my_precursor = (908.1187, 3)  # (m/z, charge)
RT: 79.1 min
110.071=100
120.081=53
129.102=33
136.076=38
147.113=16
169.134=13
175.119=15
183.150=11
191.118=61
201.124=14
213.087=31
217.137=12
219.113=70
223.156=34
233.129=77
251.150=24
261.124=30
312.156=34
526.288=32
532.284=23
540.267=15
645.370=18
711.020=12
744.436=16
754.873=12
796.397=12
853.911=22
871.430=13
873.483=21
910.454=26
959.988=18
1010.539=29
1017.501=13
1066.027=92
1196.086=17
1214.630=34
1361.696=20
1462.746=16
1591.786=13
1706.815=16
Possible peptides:
1. AFLPYPDVLDETFGFHEVIAQTGR	0.90
Formula: C127H184N30O37
Precursor mass error: -3.5 ppm
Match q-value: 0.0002
Precursor neutral mass: 2721.334 Da
Termini: one end was not made by the enzyme
Fragment annotation: [(110.071, "imm(H)"), (120.081, "imm(F)"), (136.076, "imm(Y)"), (175.119, "y1"), (191.118, "a2"), (213.087, "internal PD"), (219.113, "b2"), (233.129, "internal PY-CO"), (261.124, "internal PY"), (312.156, "internal PDV"), (532.284, "y5"), (540.267, "internal PDVLD"), (645.370, "y6"), (744.436, "y7"), (796.397, "y14++"), (853.911, "y15++"), (873.483, "y8"), (910.454, "y16++"), (959.988, "y17++"), (1010.539, "y9"), (1017.501, "y18++"), (1066.027, "y19++"), (1196.086, "y21++"), (1214.630, "y11"), (1361.696, "y12"), (1462.746, "y13"), (1591.786, "y14"), (1706.815, "y15")]

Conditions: Digestion: trypsin. The technique used to fragment the peptides was HCD.